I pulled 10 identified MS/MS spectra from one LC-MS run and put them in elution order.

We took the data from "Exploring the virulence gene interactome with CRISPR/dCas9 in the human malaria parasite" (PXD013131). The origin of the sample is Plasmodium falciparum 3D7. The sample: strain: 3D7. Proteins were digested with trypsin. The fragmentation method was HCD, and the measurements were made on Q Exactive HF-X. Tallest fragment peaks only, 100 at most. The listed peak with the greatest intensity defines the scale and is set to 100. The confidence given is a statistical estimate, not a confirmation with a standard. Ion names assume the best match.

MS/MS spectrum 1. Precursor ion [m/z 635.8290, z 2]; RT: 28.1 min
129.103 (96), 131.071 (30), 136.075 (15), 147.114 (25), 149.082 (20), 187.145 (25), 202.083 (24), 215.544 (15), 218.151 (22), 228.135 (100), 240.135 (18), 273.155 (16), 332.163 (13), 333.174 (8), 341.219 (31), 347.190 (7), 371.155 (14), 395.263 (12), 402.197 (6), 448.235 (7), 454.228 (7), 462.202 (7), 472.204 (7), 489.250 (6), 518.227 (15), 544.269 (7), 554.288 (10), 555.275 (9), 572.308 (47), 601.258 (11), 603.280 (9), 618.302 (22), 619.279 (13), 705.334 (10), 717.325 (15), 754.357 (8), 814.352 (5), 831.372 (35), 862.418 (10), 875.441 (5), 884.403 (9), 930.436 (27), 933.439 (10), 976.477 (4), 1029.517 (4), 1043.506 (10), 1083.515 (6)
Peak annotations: b2 at 228.14, y1-H2O at 129.10, y7 at 831.37, b3 at 341.22, y8 at 930.44, y1 at 147.11, y6 at 717.33, y9 at 1043.51, y5 at 603.28, y4 at 489.25, y7-NH3 at 814.35
Suggested sequence: LNLVNNNNNNK [near certain, 99%]
Matched intensity: 43%; Observed mass: 1269.643 Da

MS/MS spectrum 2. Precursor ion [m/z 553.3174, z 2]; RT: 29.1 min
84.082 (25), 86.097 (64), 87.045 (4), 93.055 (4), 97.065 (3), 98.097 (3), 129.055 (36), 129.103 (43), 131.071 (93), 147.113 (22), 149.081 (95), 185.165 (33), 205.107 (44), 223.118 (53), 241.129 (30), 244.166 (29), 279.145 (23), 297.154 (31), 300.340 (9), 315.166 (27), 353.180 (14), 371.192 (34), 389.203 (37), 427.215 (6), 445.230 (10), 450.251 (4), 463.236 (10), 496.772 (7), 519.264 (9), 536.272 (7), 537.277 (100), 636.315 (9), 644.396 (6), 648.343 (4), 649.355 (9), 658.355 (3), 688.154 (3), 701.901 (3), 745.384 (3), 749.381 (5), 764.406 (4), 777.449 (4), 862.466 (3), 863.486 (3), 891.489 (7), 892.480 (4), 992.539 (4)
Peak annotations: immonium L/I at 86.10, y1-H2O at 129.10, y2 at 244.17, immonium K-NH3 at 84.08, y1 at 147.11, y5 at 649.36, y7 at 891.49, y8^2 at 496.77, b6 at 749.38, y8 at 992.54, y6 at 777.45, b7 at 862.47
Suggested sequence: LTNKYELPK [near certain, 99%]
Matched intensity: 22%; Observed mass: 1104.620 Da

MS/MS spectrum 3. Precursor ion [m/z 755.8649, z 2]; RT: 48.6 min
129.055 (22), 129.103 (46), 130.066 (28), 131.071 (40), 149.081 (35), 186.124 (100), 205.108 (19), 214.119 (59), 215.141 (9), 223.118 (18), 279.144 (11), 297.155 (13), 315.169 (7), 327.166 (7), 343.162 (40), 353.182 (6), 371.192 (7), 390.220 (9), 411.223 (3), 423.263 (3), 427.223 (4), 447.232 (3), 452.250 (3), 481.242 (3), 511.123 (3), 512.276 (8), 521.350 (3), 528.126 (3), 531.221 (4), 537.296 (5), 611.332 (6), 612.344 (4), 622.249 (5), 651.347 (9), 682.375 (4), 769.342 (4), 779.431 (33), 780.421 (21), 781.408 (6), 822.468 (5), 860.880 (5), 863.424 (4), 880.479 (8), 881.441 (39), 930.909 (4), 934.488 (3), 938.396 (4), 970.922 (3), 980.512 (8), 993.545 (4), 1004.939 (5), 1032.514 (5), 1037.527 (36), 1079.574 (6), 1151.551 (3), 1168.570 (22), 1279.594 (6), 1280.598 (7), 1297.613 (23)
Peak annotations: a2 at 186.12, b2 at 214.12, y1-H2O at 129.10, b3 at 343.16, y7 at 881.44, y9 at 1037.53, y11 at 1297.61, y10 at 1168.57, y5 at 651.35, y8 at 980.51, a3 at 315.17, y11-H2O isotope at 1280.60, y11-H2O at 1279.59, y7-H2O at 863.42, b5 at 531.22, y3 at 423.26, y10-NH3 at 1151.55
Suggested sequence: NVEMGVTENNYIK [near certain, 99%]
Matched intensity: 51%; Observed mass: 1509.715 Da

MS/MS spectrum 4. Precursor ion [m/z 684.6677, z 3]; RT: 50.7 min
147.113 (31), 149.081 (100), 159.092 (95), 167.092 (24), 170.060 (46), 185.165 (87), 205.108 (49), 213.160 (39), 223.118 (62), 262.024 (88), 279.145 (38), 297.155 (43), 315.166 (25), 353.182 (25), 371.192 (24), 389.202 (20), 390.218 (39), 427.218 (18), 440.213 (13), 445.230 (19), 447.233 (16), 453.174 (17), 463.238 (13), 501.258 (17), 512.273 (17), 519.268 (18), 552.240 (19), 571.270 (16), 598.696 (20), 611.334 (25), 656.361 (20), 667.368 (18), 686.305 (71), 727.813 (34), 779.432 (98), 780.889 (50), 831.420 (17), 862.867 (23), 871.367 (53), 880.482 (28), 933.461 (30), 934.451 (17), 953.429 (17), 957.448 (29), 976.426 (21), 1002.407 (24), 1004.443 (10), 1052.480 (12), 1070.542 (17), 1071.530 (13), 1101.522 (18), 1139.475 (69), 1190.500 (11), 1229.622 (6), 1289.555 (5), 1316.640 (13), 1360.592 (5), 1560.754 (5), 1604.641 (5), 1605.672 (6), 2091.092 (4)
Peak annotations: immonium W at 159.09, y12^2 at 780.89, y1 at 147.11, y15^2 at 933.46, y8 at 1101.52, b8-NH3 at 934.45, y13^2 at 831.42, b15^2 at 953.43, b5-H2O at 571.27, y10 at 1316.64, y9 at 1229.62, y12 at 1560.75
Suggested sequence: WGFTPFSKDEYQQYKK [very likely, 90%]
Matched intensity: 17%; Observed mass: 2050.981 Da

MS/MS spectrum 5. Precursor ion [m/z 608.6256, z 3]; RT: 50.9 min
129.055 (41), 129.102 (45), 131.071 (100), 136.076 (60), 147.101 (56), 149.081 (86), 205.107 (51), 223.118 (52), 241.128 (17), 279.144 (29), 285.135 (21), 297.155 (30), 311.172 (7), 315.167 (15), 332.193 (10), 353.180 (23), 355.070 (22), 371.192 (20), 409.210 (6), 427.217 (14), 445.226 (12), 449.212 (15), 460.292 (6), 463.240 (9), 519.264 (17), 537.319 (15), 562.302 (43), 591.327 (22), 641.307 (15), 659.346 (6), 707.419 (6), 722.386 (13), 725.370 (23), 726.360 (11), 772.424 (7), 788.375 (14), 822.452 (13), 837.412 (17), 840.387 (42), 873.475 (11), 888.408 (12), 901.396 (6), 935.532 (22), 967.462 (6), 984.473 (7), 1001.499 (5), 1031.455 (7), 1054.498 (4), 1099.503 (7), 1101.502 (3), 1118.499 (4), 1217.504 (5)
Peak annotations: immonium Y at 136.08, y1-H2O at 129.10, b4 at 562.30, b6 at 840.39, y6-NH3^2 at 353.18, b5 at 725.37, y7 at 837.41, b3 at 449.21, y3-NH3 at 315.17, y6 at 722.39, y3 at 332.19, y8 at 984.47, y9 at 1099.50, y4 at 460.29, y8-NH3 at 967.46, b9 at 1217.50
Suggested sequence: REYLYDFDDFKNAK [near certain, 99%]
Matched intensity: 30%; Observed mass: 1822.855 Da

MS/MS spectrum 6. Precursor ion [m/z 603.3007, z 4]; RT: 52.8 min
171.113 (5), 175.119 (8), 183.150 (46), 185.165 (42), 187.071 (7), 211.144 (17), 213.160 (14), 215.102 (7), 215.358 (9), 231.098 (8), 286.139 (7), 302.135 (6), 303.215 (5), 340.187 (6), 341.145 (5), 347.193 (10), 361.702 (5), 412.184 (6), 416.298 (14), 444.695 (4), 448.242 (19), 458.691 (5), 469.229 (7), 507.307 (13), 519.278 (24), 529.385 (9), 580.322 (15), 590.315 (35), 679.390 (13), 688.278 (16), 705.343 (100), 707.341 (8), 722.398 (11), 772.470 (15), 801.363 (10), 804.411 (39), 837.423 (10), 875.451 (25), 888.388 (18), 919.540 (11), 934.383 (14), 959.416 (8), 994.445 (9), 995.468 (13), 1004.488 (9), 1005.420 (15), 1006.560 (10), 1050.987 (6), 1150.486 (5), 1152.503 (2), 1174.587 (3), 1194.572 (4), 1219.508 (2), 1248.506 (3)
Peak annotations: a2 at 185.17, b2 at 213.16, y4 at 507.31, y6 at 722.40, y7 at 837.42, y16^2 at 994.45, y17^2 at 1050.99, y2 at 303.22, y6^2 at 361.70, y10 at 1194.57
Suggested sequence: LVPLEEYEDKEDIDSQGFRK [very likely, 90%]
Matched intensity: 16%; Observed mass: 2409.174 Da

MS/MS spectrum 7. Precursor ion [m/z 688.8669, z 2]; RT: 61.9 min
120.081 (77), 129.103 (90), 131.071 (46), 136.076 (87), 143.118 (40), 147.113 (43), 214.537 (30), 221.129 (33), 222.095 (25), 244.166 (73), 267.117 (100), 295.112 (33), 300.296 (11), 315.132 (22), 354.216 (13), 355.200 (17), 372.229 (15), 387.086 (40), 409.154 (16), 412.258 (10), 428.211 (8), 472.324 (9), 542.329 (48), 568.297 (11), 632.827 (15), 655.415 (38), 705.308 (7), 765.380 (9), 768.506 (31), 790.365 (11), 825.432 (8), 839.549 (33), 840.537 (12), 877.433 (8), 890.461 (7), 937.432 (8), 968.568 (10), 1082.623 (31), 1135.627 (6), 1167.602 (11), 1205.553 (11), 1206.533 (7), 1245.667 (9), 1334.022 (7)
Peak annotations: a2 at 267.12, y1-H2O at 129.10, immonium Y at 136.08, y2 at 244.17, y5 at 542.33, y1 at 147.11, y6 at 655.42, b2 at 295.11, y8 at 839.55, y10 at 1082.62, y7 at 768.51, NEA internal at 315.13, y3-NH3 at 355.20, b3 at 409.15, y3 at 372.23, y3-H2O at 354.22, LGLQ internal at 412.26, y9 at 968.57, y11 at 1245.67, NEAL internal at 428.21
Suggested sequence: MYNEALLGLQPK [near certain, 99%]
Matched intensity: 62%; Observed mass: 1375.719 Da

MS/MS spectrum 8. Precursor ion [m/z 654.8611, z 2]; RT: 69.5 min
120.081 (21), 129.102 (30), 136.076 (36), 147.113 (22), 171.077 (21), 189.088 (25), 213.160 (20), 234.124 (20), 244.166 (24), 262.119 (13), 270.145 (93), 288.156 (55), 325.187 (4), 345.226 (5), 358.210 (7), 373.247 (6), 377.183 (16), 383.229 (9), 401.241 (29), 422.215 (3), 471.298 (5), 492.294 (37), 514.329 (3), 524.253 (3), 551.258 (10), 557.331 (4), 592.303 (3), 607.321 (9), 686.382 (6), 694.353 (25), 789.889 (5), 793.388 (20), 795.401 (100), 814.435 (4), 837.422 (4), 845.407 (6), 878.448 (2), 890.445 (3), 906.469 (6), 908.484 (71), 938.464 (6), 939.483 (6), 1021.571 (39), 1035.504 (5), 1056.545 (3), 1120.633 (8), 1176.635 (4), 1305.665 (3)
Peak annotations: y7 at 795.40, b3-H2O at 270.15, y8 at 908.48, b3 at 288.16, y9 at 1021.57, y4 at 492.29, b4 at 401.24, y6 at 694.35, b2 at 189.09, b2-H2O at 171.08, immonium F at 120.08, VL internal at 213.16, y5 at 607.32, b4-H2O at 383.23, y10 at 1120.63, a4 at 373.25, y3 at 345.23, b5 at 514.33
Suggested sequence: STVLITSDFGLR [near certain, 99%]
Matched intensity: 67%; Observed mass: 1307.708 Da

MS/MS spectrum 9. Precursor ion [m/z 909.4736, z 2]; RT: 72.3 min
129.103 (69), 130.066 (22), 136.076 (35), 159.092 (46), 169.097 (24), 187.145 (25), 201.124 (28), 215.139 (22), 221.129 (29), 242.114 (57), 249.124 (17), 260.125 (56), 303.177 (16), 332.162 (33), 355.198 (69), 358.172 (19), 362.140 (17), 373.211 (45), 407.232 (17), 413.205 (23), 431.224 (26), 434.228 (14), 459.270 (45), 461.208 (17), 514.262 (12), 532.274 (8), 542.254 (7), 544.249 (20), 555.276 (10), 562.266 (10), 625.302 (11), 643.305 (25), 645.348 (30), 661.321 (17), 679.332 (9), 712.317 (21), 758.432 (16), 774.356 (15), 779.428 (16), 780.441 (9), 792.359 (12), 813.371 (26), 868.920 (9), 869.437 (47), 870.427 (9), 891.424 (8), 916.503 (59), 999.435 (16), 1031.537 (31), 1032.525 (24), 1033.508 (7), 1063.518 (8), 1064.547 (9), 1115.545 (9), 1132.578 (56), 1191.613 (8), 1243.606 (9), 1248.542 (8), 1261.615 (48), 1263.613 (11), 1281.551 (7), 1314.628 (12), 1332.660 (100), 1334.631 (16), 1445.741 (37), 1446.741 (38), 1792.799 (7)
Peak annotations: y12 at 1332.66, b4-H2O at 355.20, y8 at 916.50, b3-H2O at 242.11, y10 at 1132.58, b3 at 260.13, y11 at 1261.62, immonium W at 159.09, b4 at 373.21, y4 at 459.27, y13 isotope at 1446.74, y13 at 1445.74, y9 at 1031.54, y5 at 645.35, TI-CO internal at 187.15, TI internal at 215.14, y6 at 758.43, y2 at 303.18, y10-NH3 at 1115.55, y11-H2O at 1243.61
Suggested sequence: SATIIAETDGTLWGVQR [near certain, 99%]
Matched intensity: 50%; Observed mass: 1816.933 Da

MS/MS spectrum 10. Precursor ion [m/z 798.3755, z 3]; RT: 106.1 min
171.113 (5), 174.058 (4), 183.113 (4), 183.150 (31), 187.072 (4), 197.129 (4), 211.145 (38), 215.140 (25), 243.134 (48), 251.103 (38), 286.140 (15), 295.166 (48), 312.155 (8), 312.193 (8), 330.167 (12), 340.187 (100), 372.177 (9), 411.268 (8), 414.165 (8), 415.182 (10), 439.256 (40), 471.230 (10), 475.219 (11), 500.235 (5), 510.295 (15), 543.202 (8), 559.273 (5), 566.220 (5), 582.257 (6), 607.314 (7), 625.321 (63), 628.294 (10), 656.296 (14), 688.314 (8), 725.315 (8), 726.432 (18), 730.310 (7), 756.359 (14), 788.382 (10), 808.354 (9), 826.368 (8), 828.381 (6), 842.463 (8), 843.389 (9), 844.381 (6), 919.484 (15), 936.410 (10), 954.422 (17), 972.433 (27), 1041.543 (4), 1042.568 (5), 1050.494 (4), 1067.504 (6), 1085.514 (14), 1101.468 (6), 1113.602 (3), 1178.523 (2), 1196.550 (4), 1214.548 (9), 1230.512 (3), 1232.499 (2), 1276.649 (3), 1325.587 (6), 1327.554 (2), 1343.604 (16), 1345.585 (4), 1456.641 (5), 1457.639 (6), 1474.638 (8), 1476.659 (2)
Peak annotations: PLE internal at 340.19, PLEVAD internal at 625.32, b2 at 243.13, y2 at 295.17, PLEV internal at 439.26, b8 at 972.43, a2 at 215.14, b8-H2O at 954.42, b11 at 1343.60, PLEVA internal at 510.30, VAD internal at 286.14, y8 at 919.48, b9 at 1085.51, b5 at 656.30, b3 at 330.17, b4-H2O at 475.22, EMPL internal at 471.23, EVAD internal at 415.18, IEE internal at 372.18, b10 at 1214.55, b3-H2O at 312.16, b7-H2O at 826.37, SYY internal at 414.17, b12 at 1474.64, b6-H2O at 725.32, b7 at 844.38, b9-H2O at 1067.50, b12-NH3 at 1457.64, b11-H2O at 1325.59, QIEE internal at 500.24, b12-H2O at 1456.64, b10-H2O at 1196.55
Suggested sequence: IESYYSTQIEEMPLEVADYL [near certain, 99%]
Matched intensity: 65%; Observed mass: 2392.105 Da